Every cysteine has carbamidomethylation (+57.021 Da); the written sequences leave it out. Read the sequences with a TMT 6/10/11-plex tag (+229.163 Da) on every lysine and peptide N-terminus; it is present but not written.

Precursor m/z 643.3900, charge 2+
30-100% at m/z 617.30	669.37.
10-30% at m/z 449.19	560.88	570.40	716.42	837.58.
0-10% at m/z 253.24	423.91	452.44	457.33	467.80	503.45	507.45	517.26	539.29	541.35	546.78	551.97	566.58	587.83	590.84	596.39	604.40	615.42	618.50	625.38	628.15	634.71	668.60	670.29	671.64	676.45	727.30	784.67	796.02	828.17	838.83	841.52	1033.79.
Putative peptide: NLLVPAPVSF, 0.99
Elemental formula: C59[13C]4H101N12[15N]O15
Calculated monoisotopic mass: 1284.7645 Da
Backbone bonds with an ion: 5 of 9
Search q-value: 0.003
From protein: Right handed beta helix domain-containing protein (PAPYR_5482, A0ABQ8ULA3)
Residues: 442-451
Residues whose order the peaks leave open: N1-L2, P5-A6, P7-V8, S9-F10
What each peak is:
ion	m/z
y2	253.24
y4	449.19
b2	457.33
b3	570.40
y6	617.30
precursor-H2O++	634.71
b4	669.37
b4 iso1	670.29
y7	716.42
b6	837.58
b8	1033.79

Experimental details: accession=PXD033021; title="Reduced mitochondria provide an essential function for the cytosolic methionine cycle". The sample was sourced from Paratrimastix pyriformis. Proteolytic enzyme: trypsin. The fragmentation method was CID, and the measurements were made on Orbitrap Fusion. Low-resolution MS/MS; allow 0.5 m/z on fragment masses.